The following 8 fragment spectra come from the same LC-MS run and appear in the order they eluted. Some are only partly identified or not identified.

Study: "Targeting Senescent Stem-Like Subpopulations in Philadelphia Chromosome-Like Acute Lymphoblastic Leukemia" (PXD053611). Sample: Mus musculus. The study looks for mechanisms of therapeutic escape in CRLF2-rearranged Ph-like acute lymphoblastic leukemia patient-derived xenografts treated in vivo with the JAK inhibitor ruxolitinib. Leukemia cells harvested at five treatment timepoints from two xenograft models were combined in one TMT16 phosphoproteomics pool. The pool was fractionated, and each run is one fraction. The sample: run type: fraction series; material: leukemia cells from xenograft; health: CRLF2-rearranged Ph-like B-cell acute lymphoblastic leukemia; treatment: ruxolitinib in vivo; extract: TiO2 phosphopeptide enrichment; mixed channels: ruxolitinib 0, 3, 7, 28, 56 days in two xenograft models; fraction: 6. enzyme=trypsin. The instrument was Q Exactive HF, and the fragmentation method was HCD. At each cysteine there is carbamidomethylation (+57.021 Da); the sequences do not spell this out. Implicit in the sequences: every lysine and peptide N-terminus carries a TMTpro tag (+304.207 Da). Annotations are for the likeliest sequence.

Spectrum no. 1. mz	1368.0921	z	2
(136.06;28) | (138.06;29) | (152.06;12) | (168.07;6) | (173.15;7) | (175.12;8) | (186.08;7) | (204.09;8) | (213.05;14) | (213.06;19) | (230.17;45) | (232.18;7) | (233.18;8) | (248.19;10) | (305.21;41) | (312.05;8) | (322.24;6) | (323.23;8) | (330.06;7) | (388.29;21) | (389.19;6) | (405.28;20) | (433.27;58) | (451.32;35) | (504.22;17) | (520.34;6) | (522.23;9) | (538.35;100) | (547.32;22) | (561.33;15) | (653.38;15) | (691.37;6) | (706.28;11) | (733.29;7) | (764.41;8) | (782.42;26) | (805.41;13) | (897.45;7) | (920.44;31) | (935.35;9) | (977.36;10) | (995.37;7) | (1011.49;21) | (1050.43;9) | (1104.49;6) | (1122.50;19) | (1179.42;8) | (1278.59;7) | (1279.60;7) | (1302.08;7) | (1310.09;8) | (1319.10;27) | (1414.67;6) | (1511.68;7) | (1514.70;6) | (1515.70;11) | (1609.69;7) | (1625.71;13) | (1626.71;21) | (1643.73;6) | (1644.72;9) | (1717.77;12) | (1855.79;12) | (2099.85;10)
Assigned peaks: 451.32: y1 +K; 538.35: y2 +S; 653.38: y3 +D; 782.42: y4 +E; 897.45: y5 +D; 1011.49: y6 +N; 433.27: b1 +Q; 547.32: b2 +N; 691.37: b4 +GS; 805.41: b5 +N; 920.44: b6 +D; 1122.50: b8 +SD; 1278.59: b9 +R; 520.34: y2-H2O; 764.41: y4-H2O; 1514.70: y10-H3PO4; 1104.49: b8-H2O; 1625.71: b12-H3PO4; 405.28: a1; 522.23: int. SDRY; 305.21: cleaved tag; 1279.60: b9 iso1; 1515.70: y10-H3PO4 iso1; 1626.71: b12-H3PO4 iso1
Putative peptide: QNGSNDSDRYS[Phospho]DNDEDSK selected as M+1
Estimated confidence: 98%
Also possible: none
Theoretical neutral mass: 2733.1648 Da
Share of listed intensity explained: 52%
Measured neutral mass: 2734.170 Da (M+1 peak)

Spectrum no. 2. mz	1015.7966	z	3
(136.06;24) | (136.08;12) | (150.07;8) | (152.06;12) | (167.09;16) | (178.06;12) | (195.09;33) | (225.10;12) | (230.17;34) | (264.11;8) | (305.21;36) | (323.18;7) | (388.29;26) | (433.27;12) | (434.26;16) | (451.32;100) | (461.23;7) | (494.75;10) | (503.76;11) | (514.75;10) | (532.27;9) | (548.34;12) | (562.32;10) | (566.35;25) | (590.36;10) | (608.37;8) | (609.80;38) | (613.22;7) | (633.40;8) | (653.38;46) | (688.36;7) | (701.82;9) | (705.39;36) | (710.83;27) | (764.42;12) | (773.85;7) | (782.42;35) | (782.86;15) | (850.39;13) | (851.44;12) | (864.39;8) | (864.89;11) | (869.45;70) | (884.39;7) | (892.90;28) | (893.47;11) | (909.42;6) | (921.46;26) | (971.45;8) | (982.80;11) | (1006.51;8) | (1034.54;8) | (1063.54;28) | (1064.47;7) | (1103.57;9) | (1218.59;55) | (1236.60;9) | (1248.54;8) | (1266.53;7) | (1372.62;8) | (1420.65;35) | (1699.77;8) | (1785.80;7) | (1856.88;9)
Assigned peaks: 451.32: y1 +K; 566.35: y2 +D; 653.38: y3 +S; 782.42: y4 +E; 869.45: y5 +S; 1006.51: y6 +H; 503.76: y6²⁺; 1063.54: y7 +G; 532.27: y7²⁺; 434.26: b1 +E; 590.36: b2 +R; 705.39: b3 +D; 921.46: b5 +SE; 461.23: b5²⁺; 1034.54: b6 +L; 548.34: y2-H2O; 764.42: y4-H2O; 851.44: y5-H2O; 494.75: y6-H2O²⁺; 688.36: b3-NH3; 1103.57: b7-H3PO4; 1218.59: b8-H3PO4; 609.80: b8-H3PO4²⁺; 1420.65: b10-H3PO4; 710.83: b10-H3PO4²⁺; 782.86: b12-H3PO4²⁺; 864.39: b13-H3PO4²⁺; 892.90: b14-H3PO4²⁺; 1248.54: b21-H3PO4²⁺; 893.47: a5; 982.80: parent-H3PO4³⁺; 167.09: int. GH-CO; 195.09: int. GH; 225.10: int. HS; 136.08: imm Y; 305.21: cleaved tag; 864.89: b13-H3PO4²⁺ iso1
Putative peptide: ERDSELS[Phospho]DSDSGYGVGHSESDK selected as M+1
Estimated confidence: 85%
Also possible: ERDSELSDS[Phospho]DSGYGVGHSESDK selected as M+1 (15%)
Too few site-determining ions to place the modification firmly.
Theoretical neutral mass: 3043.3541 Da
Share of listed intensity explained: 75%
Measured neutral mass: 3044.368 Da (M+1 peak)

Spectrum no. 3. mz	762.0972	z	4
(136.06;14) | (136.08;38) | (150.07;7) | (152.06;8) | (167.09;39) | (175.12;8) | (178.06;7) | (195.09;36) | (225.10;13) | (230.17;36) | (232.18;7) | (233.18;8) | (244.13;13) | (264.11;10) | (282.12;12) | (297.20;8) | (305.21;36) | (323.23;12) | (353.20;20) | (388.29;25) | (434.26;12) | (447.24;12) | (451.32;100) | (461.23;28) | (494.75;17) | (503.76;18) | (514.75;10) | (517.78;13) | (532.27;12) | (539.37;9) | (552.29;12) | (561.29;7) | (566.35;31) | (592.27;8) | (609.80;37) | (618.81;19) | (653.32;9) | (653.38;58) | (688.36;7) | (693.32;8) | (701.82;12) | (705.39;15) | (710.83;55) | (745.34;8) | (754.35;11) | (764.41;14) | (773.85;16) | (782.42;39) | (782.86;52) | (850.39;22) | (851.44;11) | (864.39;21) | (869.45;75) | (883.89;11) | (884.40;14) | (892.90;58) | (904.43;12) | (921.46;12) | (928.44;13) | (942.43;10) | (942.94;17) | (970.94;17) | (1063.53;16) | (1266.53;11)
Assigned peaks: 451.32: y1 +K; 566.35: y2 +D; 653.38: y3 +S; 782.42: y4 +E; 869.45: y5 +S; 503.76: y6²⁺ +H; 1063.53: y7 +G; 532.27: y7²⁺; 434.26: b1 +E; 705.39: b3 +RD; 353.20: b3²⁺; 921.46: b5 +SE; 461.23: b5²⁺; 517.78: b6²⁺ +L; 764.41: y4-H2O; 851.44: y5-H2O; 494.75: y6-H2O²⁺; 688.36: b3-NH3; 904.43: b5-NH3; 552.29: b7-H3PO4²⁺; 592.27: b7-H2O²⁺; 609.80: b8-H3PO4²⁺; 653.32: b9-H3PO4²⁺; 710.83: b10-H3PO4²⁺; 754.35: b11-H3PO4²⁺; 782.86: b12-H3PO4²⁺; 864.39: b13-H3PO4²⁺; 892.90: b14-H3PO4²⁺; 942.43: b15-H3PO4²⁺; 970.94: b16-H3PO4²⁺; 167.09: int. GH-CO; 195.09: int. GH; 225.10: int. HS; 264.11: int. GHS-H2O; 282.12: int. GHS; 136.08: imm Y; 305.21: cleaved tag; 942.94: b15-H3PO4²⁺ iso1
Putative peptide: ERDSELS[Phospho]DSDSGYGVGHSESDK selected as M+1
Estimated confidence: 65%
Also possible: ERDSELSDS[Phospho]DSGYGVGHSESDK selected as M+1 (30%)
Too few site-determining ions to place the modification firmly.
Measured neutral mass: 3044.360 Da (M+1 peak)

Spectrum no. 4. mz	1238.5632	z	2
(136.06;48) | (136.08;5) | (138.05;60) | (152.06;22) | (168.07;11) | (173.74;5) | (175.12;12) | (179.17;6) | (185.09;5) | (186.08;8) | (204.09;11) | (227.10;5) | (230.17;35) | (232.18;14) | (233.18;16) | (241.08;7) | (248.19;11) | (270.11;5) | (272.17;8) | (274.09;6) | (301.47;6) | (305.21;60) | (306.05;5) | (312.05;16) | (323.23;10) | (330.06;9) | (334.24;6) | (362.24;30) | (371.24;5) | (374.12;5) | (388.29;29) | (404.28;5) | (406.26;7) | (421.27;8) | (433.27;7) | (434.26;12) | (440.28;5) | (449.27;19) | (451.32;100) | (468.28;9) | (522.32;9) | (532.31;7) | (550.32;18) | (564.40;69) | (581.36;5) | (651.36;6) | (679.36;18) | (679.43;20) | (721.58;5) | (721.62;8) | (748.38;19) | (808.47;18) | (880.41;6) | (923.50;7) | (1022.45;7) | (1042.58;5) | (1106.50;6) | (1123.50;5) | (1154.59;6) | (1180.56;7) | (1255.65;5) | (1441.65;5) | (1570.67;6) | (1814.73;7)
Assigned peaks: 451.32: y1 +K; 564.40: y2 +L; 679.43: y3 +D; 808.47: y4 +E; 923.50: y5 +D; 362.24: b1 +G; 449.27: b2 +S; 550.32: b3 +T; 679.36: b4 +E; 532.31: b3-H2O; 748.38: b5-H3PO4; 1022.45: b7-H3PO4; 1123.50: b8-H3PO4; 334.24: a1; 421.27: a2; 522.32: a3; 651.36: a4; 374.12: int. EDE; 305.21: cleaved tag
Putative peptide: GSTES[Phospho]CNTTTEDEDLK selected as M+1
Estimated confidence: 95%
Also possible: none
Theoretical neutral mass: 2474.1017 Da
Share of listed intensity explained: 47%
Measured neutral mass: 2475.112 Da (M+1 peak)

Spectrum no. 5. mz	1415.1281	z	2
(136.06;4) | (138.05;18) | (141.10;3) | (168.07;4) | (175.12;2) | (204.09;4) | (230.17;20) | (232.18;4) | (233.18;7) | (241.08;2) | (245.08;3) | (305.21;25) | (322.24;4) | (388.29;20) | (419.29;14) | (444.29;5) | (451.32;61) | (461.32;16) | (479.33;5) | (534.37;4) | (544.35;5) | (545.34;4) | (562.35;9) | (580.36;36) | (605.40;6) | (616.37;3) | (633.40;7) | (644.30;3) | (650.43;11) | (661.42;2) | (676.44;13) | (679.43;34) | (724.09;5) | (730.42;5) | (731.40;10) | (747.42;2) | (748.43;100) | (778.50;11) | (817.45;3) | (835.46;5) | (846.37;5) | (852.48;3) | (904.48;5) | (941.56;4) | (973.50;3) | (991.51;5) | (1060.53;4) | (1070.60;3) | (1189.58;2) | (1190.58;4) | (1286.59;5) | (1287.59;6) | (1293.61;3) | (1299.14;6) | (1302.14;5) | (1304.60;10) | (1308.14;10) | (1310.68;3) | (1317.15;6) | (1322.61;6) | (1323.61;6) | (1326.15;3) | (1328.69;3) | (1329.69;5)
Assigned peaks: 451.32: y1 +K; 580.36: y2 +E; 679.43: y3 +V; 778.50: y4 +V; 941.56: y5 +Y; 1070.60: y6 +E; 1328.69: y8 +EE; 461.32: b1 +R; 633.40: b3 +TA; 748.43: b4 +D; 835.46: b5 +S; 562.35: y2-H2O; 661.42: y3-H2O; 1310.68: y8-H2O; 544.35: b2-H2O; 545.34: b2-NH3; 616.37: b3-NH3; 730.42: b4-H2O; 731.40: b4-NH3; 817.45: b5-H2O; 904.48: b6-H3PO4; 991.51: b7-H3PO4; 534.37: a2; 605.40: a3; 245.08: int. ED; 305.21: cleaved tag; 1329.69: y8 iso1
Putative peptide: RTADSS[Phospho]SS[Phospho]EDEEEYVVEK selected as M+1
Estimated confidence: 55%
Also possible: RTADSSS[Phospho]S[Phospho]EDEEEYVVEK selected as M+1 (35%); RTADSS[Phospho]S[Phospho]SEDEEEYVVEK selected as M+1 (5%)
Too few site-determining ions to place the modification firmly.
Measured neutral mass: 2828.242 Da (M+1 peak)

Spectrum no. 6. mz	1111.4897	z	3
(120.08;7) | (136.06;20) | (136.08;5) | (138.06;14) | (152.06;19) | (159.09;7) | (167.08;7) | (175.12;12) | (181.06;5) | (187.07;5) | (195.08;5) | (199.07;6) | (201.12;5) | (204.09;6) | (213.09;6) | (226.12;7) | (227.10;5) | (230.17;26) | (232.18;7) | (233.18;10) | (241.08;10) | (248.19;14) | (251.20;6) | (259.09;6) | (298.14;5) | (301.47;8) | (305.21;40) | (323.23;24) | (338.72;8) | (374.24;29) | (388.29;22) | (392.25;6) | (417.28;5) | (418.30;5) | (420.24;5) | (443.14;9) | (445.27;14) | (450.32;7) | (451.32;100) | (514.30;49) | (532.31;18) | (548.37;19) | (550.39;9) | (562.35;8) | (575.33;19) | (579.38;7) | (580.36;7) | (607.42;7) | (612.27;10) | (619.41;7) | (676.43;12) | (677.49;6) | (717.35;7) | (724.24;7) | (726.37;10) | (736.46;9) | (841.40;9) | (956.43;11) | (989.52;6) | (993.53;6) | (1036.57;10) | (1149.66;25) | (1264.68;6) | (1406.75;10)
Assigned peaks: 451.32: y1 +K; 607.42: y2 +R; 736.46: y3 +E; 1036.57: y6 +GNE; 1149.66: y7 +L; 575.33: y7²⁺; 1264.68: y8 +D; 1406.75: y10 +AA; 445.27: b2-H3PO4; 612.27: b3-H3PO4; 443.14: int. PDDD; 159.09: imm W; 305.21: cleaved tag
Putative peptide: S[Phospho]AS[Phospho]PDDDLGSSN[Deamidated]WEAADLGNEERK
Estimated confidence: 35%
Also possible: SAS[Phospho]PDDDLGS[Phospho]SNWEAADLGNEERK selected as M+1 (15%); SAS[Phospho]PDDDLGSS[Phospho]NWEAADLGNEERK selected as M+1 (10%); S[Phospho]AS[Phospho]PDDDLGSSNWEAADLGNEERK selected as M+1 (10%); something else (30%)
Measured neutral mass: 3331.447 Da

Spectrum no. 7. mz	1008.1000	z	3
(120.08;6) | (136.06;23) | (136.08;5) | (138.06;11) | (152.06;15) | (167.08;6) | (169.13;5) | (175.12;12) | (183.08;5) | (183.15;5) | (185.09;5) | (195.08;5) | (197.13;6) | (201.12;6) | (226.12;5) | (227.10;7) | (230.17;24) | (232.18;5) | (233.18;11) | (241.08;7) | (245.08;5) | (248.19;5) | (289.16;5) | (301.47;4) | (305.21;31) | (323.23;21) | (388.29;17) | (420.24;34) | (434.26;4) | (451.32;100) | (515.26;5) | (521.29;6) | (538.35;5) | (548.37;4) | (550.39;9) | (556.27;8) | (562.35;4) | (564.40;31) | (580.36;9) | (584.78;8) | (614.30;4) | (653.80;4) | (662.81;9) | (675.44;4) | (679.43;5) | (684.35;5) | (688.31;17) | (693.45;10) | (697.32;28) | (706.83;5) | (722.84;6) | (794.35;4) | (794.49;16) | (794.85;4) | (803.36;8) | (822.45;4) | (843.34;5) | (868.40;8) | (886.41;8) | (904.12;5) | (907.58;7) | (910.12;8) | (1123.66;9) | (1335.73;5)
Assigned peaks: 451.32: y1 +K; 564.40: y2 +L; 693.45: y3 +E; 794.49: y4 +T; 907.58: y5 +I; 1123.66: y7 +SE; 1335.73: y9 +PD; 420.24: b1 +D; 521.29: b2 +T; 684.35: b3 +Y; 886.41: b5 +SD; 675.44: y3-H2O; 868.40: b5-H2O; 556.27: b7-H3PO4²⁺; 584.78: b8-H3PO4²⁺; 136.08: imm Y; 305.21: cleaved tag
Putative peptide: DTYSDRS[Phospho]GSS[Phospho]S[Phospho]PDSEITELK
Estimated confidence: 45%
Also possible: DTYSDRS[Phospho]GS[Phospho]SS[Phospho]PDSEITELK (35%); DTYSDRS[Phospho]GS[Phospho]S[Phospho]SPDSEITELK (5%)
Too few site-determining ions to place the modification firmly.
Measured neutral mass: 3021.278 Da

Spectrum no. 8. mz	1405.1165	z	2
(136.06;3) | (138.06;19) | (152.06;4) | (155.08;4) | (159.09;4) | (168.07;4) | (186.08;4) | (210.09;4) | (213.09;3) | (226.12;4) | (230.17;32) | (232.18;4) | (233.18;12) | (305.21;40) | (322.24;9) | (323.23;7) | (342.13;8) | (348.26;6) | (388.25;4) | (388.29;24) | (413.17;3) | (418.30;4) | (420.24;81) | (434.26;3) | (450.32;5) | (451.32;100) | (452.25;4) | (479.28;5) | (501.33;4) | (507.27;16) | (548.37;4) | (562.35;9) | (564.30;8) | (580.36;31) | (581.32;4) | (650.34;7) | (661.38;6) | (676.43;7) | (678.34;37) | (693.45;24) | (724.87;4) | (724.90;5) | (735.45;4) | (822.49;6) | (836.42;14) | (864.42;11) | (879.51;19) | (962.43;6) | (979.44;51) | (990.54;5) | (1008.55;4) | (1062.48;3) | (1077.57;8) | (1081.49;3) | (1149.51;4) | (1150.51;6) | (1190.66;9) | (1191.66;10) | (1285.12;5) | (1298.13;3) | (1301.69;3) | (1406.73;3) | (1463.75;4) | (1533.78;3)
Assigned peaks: 451.32: y1 +K; 580.36: y2 +E; 693.45: y3 +L; 822.49: y4 +E; 879.51: y5 +G; 1008.55: y6 +E; 420.24: b1 +D; 507.27: b2 +S; 564.30: b3 +G; 678.34: b4 +N; 864.42: b5 +W; 979.44: b6 +D; 562.35: y2-H2O; 990.54: y6-H2O; 1077.57: y7-H3PO4; 1190.66: y8-H3PO4; 1406.73: y10-H3PO4; 1463.75: y11-H3PO4; 962.43: b6-NH3; 1062.48: b7-H2O; 1149.51: b8-H3PO4; 479.28: a2; 650.34: a4; 836.42: a5; 159.09: imm W; 305.21: cleaved tag; 1150.51: b8-H3PO4 iso1; 1191.66: y8-H3PO4 iso1
Putative peptide: DSGNWDTS[Phospho]GSELS[Phospho]EGELEK selected as M+1
Estimated confidence: 60%
Also possible: DSGNWDT[Phospho]SGSELS[Phospho]EGELEK selected as M+1 (35%)
Too few site-determining ions to place the modification firmly.
Measured neutral mass: 2808.218 Da (M+1 peak)